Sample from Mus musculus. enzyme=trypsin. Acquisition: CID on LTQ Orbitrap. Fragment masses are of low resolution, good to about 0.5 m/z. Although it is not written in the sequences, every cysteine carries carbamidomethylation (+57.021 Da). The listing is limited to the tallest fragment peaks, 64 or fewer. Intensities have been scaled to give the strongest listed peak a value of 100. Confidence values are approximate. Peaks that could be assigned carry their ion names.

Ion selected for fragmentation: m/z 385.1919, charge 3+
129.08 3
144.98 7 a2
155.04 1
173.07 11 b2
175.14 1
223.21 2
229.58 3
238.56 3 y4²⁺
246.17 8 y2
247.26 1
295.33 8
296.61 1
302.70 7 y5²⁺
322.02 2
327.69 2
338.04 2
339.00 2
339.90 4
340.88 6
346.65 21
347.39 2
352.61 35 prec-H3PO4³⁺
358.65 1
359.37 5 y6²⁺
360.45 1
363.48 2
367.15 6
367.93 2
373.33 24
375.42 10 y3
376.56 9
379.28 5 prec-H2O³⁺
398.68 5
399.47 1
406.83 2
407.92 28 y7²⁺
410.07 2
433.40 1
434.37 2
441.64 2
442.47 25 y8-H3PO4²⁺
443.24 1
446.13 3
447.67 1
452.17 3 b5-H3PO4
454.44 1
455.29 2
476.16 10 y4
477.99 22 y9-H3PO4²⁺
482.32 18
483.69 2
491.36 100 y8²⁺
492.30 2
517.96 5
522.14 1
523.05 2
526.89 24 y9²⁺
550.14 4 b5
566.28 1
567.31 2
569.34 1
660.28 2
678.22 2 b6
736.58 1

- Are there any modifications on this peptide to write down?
  Affirmative: phosphorylation on S3.

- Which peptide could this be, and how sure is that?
  - TAS(+79.97)PLKTEAR	0.99

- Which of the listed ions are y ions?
  y2, y3, y4, y5, y6, y7, y8 and y9.

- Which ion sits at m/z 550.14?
  It is b5 at m/z 550.14: the first 5 residues (TASPL), charge 1+.

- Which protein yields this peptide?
  Anillin (Anln, Q8K298), residues 316 to 325.

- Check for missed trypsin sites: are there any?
  1; cleavage was missed after K6.